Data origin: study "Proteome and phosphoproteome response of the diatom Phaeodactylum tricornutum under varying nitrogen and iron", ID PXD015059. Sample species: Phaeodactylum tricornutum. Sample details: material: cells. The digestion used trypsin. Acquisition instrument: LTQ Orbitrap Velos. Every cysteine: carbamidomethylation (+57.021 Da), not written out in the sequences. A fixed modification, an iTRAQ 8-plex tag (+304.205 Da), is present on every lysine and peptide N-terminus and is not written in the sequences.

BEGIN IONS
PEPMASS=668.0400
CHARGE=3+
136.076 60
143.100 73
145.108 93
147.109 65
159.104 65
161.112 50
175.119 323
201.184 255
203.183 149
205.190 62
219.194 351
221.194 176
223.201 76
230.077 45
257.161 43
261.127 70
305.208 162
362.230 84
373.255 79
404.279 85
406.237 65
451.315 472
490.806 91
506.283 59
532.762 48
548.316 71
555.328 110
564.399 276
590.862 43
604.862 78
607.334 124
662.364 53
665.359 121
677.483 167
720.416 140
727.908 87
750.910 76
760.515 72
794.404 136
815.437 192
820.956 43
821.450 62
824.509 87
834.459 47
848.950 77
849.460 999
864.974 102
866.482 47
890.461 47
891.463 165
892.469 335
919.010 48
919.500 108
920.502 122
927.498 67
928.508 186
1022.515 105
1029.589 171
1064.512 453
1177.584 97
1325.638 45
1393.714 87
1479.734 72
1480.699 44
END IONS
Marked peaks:
136.076: imm Y
175.119: y1
257.161: y2-NH3
362.230: b1
373.255: y3
490.806: b3²⁺
548.316: b2
555.328: b4²⁺
604.862: b5²⁺
662.364: precursor-NH3³⁺
665.359: y5
727.908: y9²⁺
750.910: b7²⁺
794.404: y6
815.437: b8²⁺
820.956: y10²⁺
864.974: b9²⁺
1022.515: y8
ID: GWKEVEYEVVR (confident, 99%)
Chemical formula: C78[13C]14H144N22[15N]2O25; Calculated mass: 2001.1145 Da; Precursor mass error: -8.1 ppm; Explained intensity: 22%; Protein match: Carbamoyl phosphate synthase arginine-specific large chain (PHATRDRAFT_24195, B7GEG8); Position in protein: 582-592; Taxon: Phaeodactylum tricornutum; Observed mass: 2001.098 Da